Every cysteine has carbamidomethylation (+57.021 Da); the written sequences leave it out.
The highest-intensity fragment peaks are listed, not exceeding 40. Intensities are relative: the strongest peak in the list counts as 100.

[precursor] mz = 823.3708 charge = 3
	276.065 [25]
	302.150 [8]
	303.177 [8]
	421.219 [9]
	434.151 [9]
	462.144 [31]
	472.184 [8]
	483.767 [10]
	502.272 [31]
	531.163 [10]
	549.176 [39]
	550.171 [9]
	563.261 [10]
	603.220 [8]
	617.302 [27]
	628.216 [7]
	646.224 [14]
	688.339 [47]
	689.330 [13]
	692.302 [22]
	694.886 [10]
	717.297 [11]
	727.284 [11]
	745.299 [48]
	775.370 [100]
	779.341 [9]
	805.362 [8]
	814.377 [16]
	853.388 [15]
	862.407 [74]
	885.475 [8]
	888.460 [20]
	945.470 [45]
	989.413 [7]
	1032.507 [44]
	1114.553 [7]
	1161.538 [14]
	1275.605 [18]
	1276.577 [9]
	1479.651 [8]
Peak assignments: y2 (303.177) | y4 (502.272) | y5 (617.302) | y6 (688.339) | y7 (775.370) | y8 (888.460) | y9 (945.470) | y10 (1032.507) | y11 (1161.538) | y12 (1275.605) | y16 2+ (862.407) | b2 (276.065) | b3 (462.144) | b4 (549.176) | b5 (646.224) | b6 (745.299) | b8 (989.413) | y15-NH3 2+ (805.362) | y16-H2O 2+ (853.388) | b4-H2O (531.163) | b5-H2O (628.216) | b6-H2O (727.284) | a3 (434.151) | PFG internal (302.150) | PFGFN internal (563.261) | PFGFNE internal (692.302)
Peptide matches:
- CDWSPVPFGFNESGLSADAQQR [confident]
Error: +1.7 ppm; Intensity explained: 84%; Backbone bonds with an ion: 16 of 21; Protein match: OmpA family protein (MXAN_5152, Q1D218); Species: Myxococcus xanthus; Precursor neutral mass: 2467.091 Da

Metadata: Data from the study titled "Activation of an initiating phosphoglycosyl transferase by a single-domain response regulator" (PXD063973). Sample origin: Myxococcus xanthus DK 1622. Proteins were subjected to digestion with trypsin. Data were collected with HCD fragmentation on Orbitrap Exploris 480.